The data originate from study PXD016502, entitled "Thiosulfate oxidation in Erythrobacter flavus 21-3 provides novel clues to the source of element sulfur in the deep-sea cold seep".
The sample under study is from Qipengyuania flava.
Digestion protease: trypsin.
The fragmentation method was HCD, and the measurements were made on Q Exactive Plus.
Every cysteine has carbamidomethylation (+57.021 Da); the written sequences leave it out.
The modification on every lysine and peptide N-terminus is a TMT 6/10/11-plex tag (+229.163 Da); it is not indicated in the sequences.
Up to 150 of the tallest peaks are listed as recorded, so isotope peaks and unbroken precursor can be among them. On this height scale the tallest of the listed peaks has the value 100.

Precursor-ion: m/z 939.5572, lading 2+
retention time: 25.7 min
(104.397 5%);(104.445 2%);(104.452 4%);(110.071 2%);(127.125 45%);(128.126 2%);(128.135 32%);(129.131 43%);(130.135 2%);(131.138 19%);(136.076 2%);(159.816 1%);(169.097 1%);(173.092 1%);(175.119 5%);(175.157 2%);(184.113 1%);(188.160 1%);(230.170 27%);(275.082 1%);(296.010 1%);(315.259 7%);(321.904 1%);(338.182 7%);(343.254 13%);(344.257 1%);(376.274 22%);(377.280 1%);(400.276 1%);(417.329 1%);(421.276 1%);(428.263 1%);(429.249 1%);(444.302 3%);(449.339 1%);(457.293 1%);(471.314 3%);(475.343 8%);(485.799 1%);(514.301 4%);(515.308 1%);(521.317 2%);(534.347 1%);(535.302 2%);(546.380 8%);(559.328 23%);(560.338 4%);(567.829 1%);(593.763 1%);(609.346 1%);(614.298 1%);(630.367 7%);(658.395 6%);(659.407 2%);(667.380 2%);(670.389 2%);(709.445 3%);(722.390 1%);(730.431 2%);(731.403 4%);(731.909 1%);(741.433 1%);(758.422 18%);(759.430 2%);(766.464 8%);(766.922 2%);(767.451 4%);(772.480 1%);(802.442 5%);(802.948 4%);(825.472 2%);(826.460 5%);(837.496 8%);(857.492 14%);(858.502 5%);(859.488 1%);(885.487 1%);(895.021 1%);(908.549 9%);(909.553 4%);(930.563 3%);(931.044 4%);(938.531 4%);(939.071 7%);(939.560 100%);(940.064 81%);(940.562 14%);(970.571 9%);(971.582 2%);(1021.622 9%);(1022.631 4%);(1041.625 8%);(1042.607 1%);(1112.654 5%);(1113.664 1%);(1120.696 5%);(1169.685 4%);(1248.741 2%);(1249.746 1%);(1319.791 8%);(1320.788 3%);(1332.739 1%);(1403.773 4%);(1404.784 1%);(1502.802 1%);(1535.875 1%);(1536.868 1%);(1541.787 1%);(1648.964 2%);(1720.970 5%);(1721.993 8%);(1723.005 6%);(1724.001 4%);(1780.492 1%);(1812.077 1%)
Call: LTDAQVLAAGYAVK
Reliability: 99%
Not ruled out: n/a
Modifications: only the fixed ones
Formula: C80[13C]8H146N18[15N]2O24
Calculated mass: 1877.1028 Da
Bonds covered: 13 of 13
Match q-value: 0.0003
Neutral mass: 1877.100 Da
Stretches of unproven order: none
Interpreted peaks:
127.13  reporter
128.13  reporter
128.14  reporter
129.13  reporter
130.14  reporter
131.14  reporter
136.08  imm. Y
230.17  tag ion
315.26  a1
343.25  b1
344.26  b1 13C
376.27  y1
377.28  y1 13C
444.30  b2
475.34  y2
546.38  y3
559.33  b3
630.37  b4
709.45  y4
730.43  a5
758.42  b5
759.43  b5 13C
766.46  y5
837.50  y6
857.49  b6
858.50  b6 13C
908.55  y7
909.55  y7 13C
930.56  p-H2O^2
931.04  p-NH3^2
939.56  p^2
940.06  p^2 13C
940.56  p^2 13C2
970.57  b7
971.58  b7 13C
1021.62  y8
1022.63  y8 13C
1041.63  b8
1112.65  b9
1113.66  b9 13C
1120.70  y9
1169.69  b10
1248.74  y10
1249.75  y10 13C
1319.79  y11
1320.79  y11 13C
1332.74  b11
1403.77  b12
1404.78  b12 13C
1535.88  y13
1536.87  y13 13C